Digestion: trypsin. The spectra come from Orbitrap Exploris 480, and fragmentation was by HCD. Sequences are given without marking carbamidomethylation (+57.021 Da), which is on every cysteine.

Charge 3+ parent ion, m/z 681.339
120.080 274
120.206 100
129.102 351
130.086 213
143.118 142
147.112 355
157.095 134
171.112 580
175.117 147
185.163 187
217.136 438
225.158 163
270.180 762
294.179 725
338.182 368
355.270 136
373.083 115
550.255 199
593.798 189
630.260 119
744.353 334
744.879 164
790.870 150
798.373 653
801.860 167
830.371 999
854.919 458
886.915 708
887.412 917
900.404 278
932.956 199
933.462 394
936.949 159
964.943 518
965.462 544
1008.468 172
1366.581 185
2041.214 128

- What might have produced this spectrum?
  LGVLGDWDRPYLTM(ox)DFK [0.99]

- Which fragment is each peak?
  120.08  imm. F
129.10  y1-H2O
130.09  y1-NH3
143.12  a2
147.11  y1
157.10  internal-GV
171.11  b2
270.18  b3
294.18  y2
593.80  y9²⁺
744.35  y11²⁺
798.37  y13-CH4SO²⁺
801.86  y12²⁺
830.37  y13²⁺
854.92  y14-CH4SO²⁺
886.92  y14²⁺
887.41  y14²⁺ M+1

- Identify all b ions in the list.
  b2 and b3.

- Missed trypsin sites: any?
  None present.

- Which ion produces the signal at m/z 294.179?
  The identity of the m/z 294.179 peak is y2: the last 2 residues (FK), charge 1+.

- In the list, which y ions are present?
  y1, y2, y9, y11, y12, y13 and y14.